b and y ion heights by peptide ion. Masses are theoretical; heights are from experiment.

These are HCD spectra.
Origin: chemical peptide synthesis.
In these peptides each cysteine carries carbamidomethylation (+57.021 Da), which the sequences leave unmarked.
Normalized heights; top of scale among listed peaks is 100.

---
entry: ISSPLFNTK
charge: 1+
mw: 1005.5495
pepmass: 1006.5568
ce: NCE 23
moz: [362.203, 385.208, 498.292, 509.272, 645.361, 719.409, 759.404, 806.441, 860.451, 893.473]
ab: [37.8, 5.3, 6.1, 35.1, 17.4, 100.0, 24.8, 49.2, 24.8, 9.2]
label: ["y3", "b4", "b5", "y4", "b6", "y6", "b7", "y7", "b8", "y8"]

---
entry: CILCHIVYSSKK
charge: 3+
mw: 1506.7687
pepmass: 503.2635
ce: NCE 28
moz: [147.113, 274.122, 275.208, 342.651, 399.193, 481.277, 561.292, 612.335, 617.834, 674.376, 684.296, 711.404, 824.488, 961.547]
ab: [18.6, 18.8, 3.6, 15.0, 7.1, 15.1, 28.4, 26.4, 100.0, 15.0, 17.5, 29.4, 4.8, 6.0]
label: ["y1", "b2", "y2", "b5^2", "b6^2", "y8^2", "y9^2", "y5", "y10^2", "y11^2", "b5", "y6", "y7", "y8"]

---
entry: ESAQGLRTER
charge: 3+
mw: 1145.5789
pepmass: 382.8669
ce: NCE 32
moz: [175.119, 281.159, 304.162, 337.701, 366.212, 405.209, 430.241, 465.759, 509.275, 843.432]
ab: [67.1, 6.1, 3.8, 8.7, 100.0, 23.0, 44.1, 57.1, 31.5, 4.5]
label: ["y1", "y4^2", "y2", "y5^2", "y6^2", "y3", "y7^2", "y8^2", "y9^2", "b8"]

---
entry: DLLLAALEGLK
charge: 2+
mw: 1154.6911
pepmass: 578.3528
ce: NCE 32
moz: [147.113, 229.118, 260.197, 317.218, 342.202, 351.213, 407.755, 446.261, 455.286, 464.297, 526.324, 559.345, 597.361, 630.382, 701.419, 710.445, 814.503, 839.487, 896.509, 927.587]
ab: [4.4, 100.0, 2.0, 15.2, 54.0, 0.2, 1.1, 9.3, 5.7, 1.3, 2.7, 9.2, 2.0, 24.2, 66.3, 0.4, 51.1, 0.1, 0.2, 20.9]
label: ["y1", "b2", "y2", "y3", "b3", "y7^2", "y8^2", "y4", "b4", "y9^2", "b5", "y5", "b6", "y6", "y7", "b7", "y8", "b8", "b9", "y9"]